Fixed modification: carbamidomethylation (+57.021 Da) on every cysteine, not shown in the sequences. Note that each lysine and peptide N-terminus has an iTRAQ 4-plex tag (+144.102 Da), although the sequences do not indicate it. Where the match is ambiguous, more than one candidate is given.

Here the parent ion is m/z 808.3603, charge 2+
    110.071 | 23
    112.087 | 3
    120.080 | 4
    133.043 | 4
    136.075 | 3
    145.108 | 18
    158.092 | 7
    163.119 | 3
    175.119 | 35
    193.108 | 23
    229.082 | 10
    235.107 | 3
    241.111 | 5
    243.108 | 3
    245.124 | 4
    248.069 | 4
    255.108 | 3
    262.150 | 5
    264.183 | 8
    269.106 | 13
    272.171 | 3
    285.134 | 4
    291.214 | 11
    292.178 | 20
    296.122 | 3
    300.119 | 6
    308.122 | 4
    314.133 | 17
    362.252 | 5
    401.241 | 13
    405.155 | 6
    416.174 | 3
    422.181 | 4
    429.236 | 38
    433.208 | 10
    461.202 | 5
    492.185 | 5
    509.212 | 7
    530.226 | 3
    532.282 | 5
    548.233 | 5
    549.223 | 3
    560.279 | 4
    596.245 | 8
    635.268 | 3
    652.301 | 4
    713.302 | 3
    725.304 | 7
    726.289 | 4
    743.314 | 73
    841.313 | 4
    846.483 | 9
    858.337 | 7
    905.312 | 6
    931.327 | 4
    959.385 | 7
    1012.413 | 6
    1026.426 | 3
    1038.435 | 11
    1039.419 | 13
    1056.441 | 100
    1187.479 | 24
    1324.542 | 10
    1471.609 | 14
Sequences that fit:
- FHMPTDFSSCSR (very high, 99%)
PTMs: only the fixed ones; Elemental formula: C66[13C]3H102N19[15N]O21S2; Calculated mass: 1614.7041 Da; Matched intensity: 79%; Bonds covered: 11 of 11; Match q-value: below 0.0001; Measured neutral mass: 1614.706 Da
What each peak is:
    110.071 | 23 (Imm-H)
    112.087 | 3 (Imm-R-NH3)
    120.080 | 4 (Imm-F)
    133.043 | 4 (Imm-C(cam))
    136.075 | 3 (?)
    145.108 | 18 (intact tag)
    158.092 | 7 (y1-NH3+)
    163.119 | 3 (?)
    175.119 | 35 (y1+)
    193.108 | 23 (?)
    229.082 | 10 (?)
    235.107 | 3 (int(FS))
    241.111 | 5 (int(HM-CO))
    243.108 | 3 (?)
    245.124 | 4 (y2-NH3+)
    248.069 | 4 (int(SC))
    255.108 | 3 (?)
    262.150 | 5 (y2+)
    264.183 | 8 (a1+)
    269.106 | 13 (int(HM))
    272.171 | 3 (?)
    285.134 | 4 (?)
    291.214 | 11 (?)
    292.178 | 20 (b1+)
    296.122 | 3 (int(PTD-H2O))
    300.119 | 6 (?)
    308.122 | 4 (?)
    314.133 | 17 (int(PTD))
    362.252 | 5 (?)
    401.241 | 13 (a2+)
    405.155 | 6 (y3-NH3+)
    416.174 | 3 (?)
    422.181 | 4 (y3+)
    429.236 | 38 (b2+)
    433.208 | 10 (?)
    461.202 | 5 (int(PTDF))
    492.185 | 5 (y4-NH3+)
    509.212 | 7 (y4+)
    530.226 | 3 (?)
    532.282 | 5 (a3+)
    548.233 | 5 (int(PTDFS))
    549.223 | 3 (?)
    560.279 | 4 (b3+)
    596.245 | 8 (y5+)
    635.268 | 3 (int(PTDFSS))
    652.301 | 4 (?)
    713.302 | 3 (?)
    725.304 | 7 (y6-H2O+)
    726.289 | 4 (y6-NH3+)
    743.314 | 73 (y6+)
    841.313 | 4 (y7-NH3+)
    846.483 | 9 (?)
    858.337 | 7 (y7+)
    905.312 | 6 (?)
    931.327 | 4 (?)
    959.385 | 7 (y8+)
    1012.413 | 6 (?)
    1026.426 | 3 (?)
    1038.435 | 11 (y9-H2O+)
    1039.419 | 13 (y9-NH3+)
    1056.441 | 100 (y9+)
    1187.479 | 24 (y10+)
    1324.542 | 10 (y11+)
    1471.609 | 14 (?)

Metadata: Sampled organism(s): Mus musculus. Sample conditions: material: sperm; itraq mix: Cmtm4 knockout and wild type. The proteins had been digested by trypsin. MS/MS acquired on Q Exactive.